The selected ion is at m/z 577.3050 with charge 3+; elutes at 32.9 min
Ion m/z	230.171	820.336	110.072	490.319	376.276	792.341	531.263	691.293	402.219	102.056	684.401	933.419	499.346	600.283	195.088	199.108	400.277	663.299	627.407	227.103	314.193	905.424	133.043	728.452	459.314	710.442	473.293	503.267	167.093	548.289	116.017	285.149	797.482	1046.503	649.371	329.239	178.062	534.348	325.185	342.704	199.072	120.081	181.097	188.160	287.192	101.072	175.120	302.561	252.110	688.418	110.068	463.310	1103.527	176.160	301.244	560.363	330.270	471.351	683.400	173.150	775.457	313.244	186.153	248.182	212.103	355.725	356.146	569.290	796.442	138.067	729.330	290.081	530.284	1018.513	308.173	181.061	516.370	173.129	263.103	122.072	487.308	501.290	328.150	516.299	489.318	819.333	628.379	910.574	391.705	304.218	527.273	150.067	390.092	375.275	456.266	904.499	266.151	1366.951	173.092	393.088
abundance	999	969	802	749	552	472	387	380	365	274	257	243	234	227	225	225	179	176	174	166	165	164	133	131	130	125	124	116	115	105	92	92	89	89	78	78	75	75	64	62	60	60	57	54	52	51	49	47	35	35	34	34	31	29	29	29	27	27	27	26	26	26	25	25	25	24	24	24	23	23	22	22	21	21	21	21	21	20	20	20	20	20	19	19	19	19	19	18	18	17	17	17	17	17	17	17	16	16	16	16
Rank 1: (tmt)-GDEC(cam)ELLGHNK(tmt)
Confidence: 99%
Next best: none
Elemental formula: C67[13C]8H122N18[15N]2O24S
Calculated mass: 1728.8871 Da
Cleavages seen: 10 of 10
From protein: Elongation factor Tu, mitochondrial (Tufm, Q8BFR5)
Position in protein: 287-297
Observed mass: 1728.893 Da
Residues the ladder does not order: none
Assigned peaks:
* 376.276 = y1
* 490.319 = y2
* 314.193 = y3^2+
* 684.401 = y4
* 342.704 = y4^2+
* 797.482 = y5
* 910.574 = y6
* 287.192 = b1
* 402.219 = b2
* 531.263 = b3
* 691.293 = b4
* 820.336 = b5
* 933.419 = b6
* 1046.503 = b7
* 1103.527 = b8
* 473.293 = y2-NH3
* 503.267 = a3
* 663.299 = a4
* 792.341 = a5
* 905.424 = a6
* 1018.513 = a7
* 167.093 = int GH-CO
* 195.088 = int GH
* 252.110 = int HN
* 290.081 = int EC(cam)
* 308.173 = int LGH
* 102.056 = imm E
* 110.072 = imm H
* 133.043 = imm C(cam)
* 230.171 = intact tag

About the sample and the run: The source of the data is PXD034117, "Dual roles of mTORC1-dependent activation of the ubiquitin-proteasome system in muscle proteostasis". The sample comes from Mus musculus. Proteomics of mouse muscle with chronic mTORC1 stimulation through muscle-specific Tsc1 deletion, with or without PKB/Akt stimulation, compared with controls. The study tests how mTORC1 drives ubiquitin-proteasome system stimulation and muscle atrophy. Experimental condition: material: skeletal muscle. The protease here was trypsin. Note that the instrument was Q Exactive HF.